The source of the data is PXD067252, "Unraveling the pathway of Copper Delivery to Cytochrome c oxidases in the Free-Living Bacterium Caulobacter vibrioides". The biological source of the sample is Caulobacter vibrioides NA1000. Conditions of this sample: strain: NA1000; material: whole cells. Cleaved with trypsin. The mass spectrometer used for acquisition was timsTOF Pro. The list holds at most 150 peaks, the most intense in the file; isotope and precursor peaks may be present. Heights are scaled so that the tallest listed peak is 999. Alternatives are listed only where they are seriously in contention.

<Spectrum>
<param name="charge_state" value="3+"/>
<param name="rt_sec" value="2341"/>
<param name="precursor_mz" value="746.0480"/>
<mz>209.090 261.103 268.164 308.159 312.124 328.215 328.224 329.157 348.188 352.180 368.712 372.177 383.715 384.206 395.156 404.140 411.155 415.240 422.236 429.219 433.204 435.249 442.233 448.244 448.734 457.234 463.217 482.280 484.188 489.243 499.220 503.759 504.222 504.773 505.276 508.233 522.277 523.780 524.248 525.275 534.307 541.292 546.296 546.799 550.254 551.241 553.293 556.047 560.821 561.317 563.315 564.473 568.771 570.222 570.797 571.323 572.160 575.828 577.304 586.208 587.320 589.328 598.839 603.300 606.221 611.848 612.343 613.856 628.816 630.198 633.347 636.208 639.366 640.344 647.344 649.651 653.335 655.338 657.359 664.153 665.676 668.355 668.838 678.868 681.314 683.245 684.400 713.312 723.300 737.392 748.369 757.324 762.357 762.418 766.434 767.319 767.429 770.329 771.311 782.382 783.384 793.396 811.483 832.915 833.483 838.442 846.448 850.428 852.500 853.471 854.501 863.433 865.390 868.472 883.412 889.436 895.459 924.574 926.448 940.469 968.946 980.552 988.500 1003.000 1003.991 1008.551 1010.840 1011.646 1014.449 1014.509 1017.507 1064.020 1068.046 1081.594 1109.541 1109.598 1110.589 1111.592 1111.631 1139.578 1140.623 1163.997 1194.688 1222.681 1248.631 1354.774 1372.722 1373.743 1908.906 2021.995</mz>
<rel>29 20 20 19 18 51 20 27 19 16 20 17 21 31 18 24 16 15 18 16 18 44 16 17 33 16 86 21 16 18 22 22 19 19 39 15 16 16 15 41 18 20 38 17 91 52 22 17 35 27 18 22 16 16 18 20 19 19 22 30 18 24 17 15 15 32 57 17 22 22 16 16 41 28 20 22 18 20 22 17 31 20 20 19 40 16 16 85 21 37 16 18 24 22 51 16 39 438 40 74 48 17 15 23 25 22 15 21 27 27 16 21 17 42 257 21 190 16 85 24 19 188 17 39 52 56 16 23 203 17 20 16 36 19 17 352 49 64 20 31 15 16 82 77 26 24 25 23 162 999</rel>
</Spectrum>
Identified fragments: b3 328.224 | int. GDR 329.157 | y3 348.188 | int. SDSN 404.140 | int. IMLG 415.240 | y8-H2O^2 433.204 | y4 463.217 | y9-NH3^2 499.220 | b10-H2O^2 546.296 | b10-H2O^2 iso1 546.799 | y5 550.254 | b11^2 611.848 | b12-H2O^2 668.355 | y6 713.312 | b14^2 762.418 | y7 770.329 | y14-NH3^2 782.382 | b8 852.500 | y8 883.412 | y16^2 926.448 | b9 980.552 | b18^2 988.500 | y18-NH3^2 1003.000 | y9 1014.449 | y19^2 1068.046 | y10-H2O 1109.541 | b10 1109.598 | a11 1194.688 | b11 1222.681 | y17 1908.906 | y18 2021.995
Ranked matches:
1) TILGDRPVQEIMLGYSDSNK (near certain, 99%)
Modified residues: none
Precursor mass error: +0.7 ppm
Matched intensity: 54%
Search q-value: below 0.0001
Protein's organism: Caulobacter vibrioides